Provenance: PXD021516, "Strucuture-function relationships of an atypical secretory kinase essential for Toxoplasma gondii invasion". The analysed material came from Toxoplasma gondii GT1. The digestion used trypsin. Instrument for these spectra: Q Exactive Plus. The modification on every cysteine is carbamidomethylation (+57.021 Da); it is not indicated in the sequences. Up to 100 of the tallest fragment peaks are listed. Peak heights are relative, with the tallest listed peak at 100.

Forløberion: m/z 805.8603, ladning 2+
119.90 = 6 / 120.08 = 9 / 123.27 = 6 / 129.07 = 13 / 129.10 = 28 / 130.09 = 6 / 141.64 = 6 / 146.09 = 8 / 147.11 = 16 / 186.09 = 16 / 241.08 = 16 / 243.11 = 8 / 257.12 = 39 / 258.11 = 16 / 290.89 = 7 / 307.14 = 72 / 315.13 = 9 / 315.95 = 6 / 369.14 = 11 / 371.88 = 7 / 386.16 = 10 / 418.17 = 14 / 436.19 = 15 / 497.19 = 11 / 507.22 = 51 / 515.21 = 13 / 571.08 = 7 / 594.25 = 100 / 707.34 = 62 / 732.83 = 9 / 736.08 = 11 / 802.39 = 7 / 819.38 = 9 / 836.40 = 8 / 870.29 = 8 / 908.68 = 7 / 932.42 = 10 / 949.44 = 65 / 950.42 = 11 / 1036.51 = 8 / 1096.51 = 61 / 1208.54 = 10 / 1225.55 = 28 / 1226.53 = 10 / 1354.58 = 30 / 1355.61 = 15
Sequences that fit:
  AGQEEFNQLSAECK: 99%
Mods: only the fixed ones | Molecular formula: C66H103N19O26S | Calculated mass: 1609.7042 Da | Explained intensity: 82% | Backbone bonds with an ion: 11 of 13 | From protein: Glycogen debranching enzyme (TGGT1_226910, S7UWU6) | Residues: 993-1006 | Order taken from the database: A1-G2, N7-Q8
Annotation: y1 at 147.11 | y2 at 307.14 | y3 at 436.19 | y4 at 507.22 | y5 at 594.25 | y6 at 707.34 | y8 at 949.44 | y9 at 1096.51 | y10 at 1225.55 | y11 at 1354.58 | b2 at 129.07 | b3 at 257.12 | b4 at 386.16 | b5 at 515.21 | y1-18 at 129.10 | y1-17 at 130.09 | y3-18 at 418.17 | y8-17 at 932.42 | y10-17 at 1208.54 | y12-18^2 at 732.83 | b4-17 at 369.14 | b5-18 at 497.19 | internal-GQ at 186.09 | internal-NQ at 243.11 | internal-QE at 258.11 | internal-GQE at 315.13 | Imm-F at 120.08